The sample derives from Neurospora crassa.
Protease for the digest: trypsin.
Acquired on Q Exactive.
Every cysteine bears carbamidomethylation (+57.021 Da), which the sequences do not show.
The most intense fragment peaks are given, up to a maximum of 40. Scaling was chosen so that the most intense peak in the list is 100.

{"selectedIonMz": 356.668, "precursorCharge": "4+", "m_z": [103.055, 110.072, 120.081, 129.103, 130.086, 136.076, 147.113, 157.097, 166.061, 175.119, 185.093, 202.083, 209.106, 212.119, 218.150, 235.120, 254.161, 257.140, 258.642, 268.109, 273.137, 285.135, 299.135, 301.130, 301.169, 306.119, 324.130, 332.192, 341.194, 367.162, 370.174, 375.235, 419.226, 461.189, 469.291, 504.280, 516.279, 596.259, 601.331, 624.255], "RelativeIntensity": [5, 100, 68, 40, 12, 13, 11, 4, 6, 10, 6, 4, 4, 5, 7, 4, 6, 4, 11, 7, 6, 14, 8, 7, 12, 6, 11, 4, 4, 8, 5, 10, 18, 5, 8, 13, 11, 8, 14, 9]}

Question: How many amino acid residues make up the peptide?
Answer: It has 12 residues.

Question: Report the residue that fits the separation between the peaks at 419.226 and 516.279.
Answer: Measured gap 97.053 versus residue mass 97.053: a match to proline (P).

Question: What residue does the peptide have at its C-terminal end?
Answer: That is lysine (K).

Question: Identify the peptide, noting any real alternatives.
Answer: FHADHYHPSNAK
Reliability: very strong, 99%

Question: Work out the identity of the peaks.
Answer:
110.072	imm(H)
120.081	imm(F)
129.103	y(1)-H2O
130.086	y(1)-NH3
136.076	imm(Y)
147.113	y(1)
157.097	internal PS-CO
185.093	internal PS
202.083	internal SN
218.150	y(2)
235.120	internal HP
257.140	a(2)
258.642	y(5)^2
273.137	internal HY-CO
285.135	b(2)
299.135	internal PSN
301.130	internal HY
324.130	internal HAD
332.192	y(3)
370.174	internal PSNA
419.226	y(4)
461.189	internal HADH
516.279	y(5)

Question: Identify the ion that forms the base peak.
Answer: m/z 110.072 = imm(H); the immonium ion of histidine.